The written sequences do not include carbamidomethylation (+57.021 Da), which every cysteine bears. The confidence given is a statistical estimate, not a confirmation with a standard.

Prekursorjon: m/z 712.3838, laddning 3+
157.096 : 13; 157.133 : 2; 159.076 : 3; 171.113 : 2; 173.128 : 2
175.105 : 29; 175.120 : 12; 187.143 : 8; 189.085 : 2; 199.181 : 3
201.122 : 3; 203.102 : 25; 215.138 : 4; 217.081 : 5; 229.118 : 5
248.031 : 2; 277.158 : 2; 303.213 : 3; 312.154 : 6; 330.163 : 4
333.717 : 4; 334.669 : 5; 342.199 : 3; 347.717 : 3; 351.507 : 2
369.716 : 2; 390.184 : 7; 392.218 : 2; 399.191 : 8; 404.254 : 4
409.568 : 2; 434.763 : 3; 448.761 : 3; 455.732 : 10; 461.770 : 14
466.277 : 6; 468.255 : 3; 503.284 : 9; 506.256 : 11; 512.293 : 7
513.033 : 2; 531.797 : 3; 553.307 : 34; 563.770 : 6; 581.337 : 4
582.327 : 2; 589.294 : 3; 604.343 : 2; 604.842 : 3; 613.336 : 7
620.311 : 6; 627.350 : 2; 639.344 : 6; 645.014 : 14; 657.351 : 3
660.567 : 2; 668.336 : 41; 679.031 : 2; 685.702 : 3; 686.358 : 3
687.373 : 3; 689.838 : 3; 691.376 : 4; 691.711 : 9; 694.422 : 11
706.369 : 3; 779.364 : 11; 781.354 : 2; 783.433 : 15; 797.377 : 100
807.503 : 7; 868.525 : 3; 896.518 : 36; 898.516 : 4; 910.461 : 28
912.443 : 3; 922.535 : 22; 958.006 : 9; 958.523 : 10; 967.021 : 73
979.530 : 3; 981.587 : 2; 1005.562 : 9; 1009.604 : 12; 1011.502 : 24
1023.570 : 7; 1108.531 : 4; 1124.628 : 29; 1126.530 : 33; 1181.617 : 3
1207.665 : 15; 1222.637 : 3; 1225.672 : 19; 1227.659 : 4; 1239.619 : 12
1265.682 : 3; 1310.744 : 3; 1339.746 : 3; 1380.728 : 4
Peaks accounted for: y1 175.120, y2 303.213, y3 466.277, y4 553.307, y4^2 277.158, y5 668.336, y5^2 334.669, y6 797.377, y6^2 399.191, y7 910.461, y7^2 455.732, y8 1011.502, y8^2 506.256, y9 1126.530, y9^2 563.770, y10 1239.619, y10^2 620.311, y16^2 967.021, y16^3 645.014, b2 203.102, b7 783.433, b7^2 392.218, b8 896.518, b8^2 448.761, b9 1009.604, b10 1124.628, b11 1225.672, b11^2 613.336, y6-H2O 779.364, y6-H2O^2 390.184, y9-H2O 1108.531, y16-H2O^2 958.006, b11-H2O 1207.665, b11-H2O^2 604.343, a2 175.105, a8 868.525, precursor-H2O^3 706.369, internal TI-CO 187.143, internal DT-CO 189.085, internal DI-CO 201.122, internal TI 215.138, internal DT 217.081, internal DI 229.118, internal LDT-H2O 312.154, internal LDT 330.163, internal DIL 342.199, internal PVRD 468.255, internal PVRDI 581.337, internal PVRDIL 694.422, b11-H2O^2 iso1 604.842
Top hit: TTPVRDILLDTIEDSYKR (firm, 99%)
Modifications: none
Precursor error: +1.2 ppm
Matched intensity: 76%
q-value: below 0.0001
Source protein: RNA helicase (BATR1942_21115, A0ABM5M4F1)

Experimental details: The biological source of the sample is Bacillus atrophaeus ATCC 9372. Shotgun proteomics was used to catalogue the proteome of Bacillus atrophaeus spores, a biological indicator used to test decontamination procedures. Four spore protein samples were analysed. Sample details: strain: ATCC 9372; material: spores; extract: SDS-PAGE single band, trypsin digest. enzyme=trypsin. Instrument for these spectra: Q Exactive HF.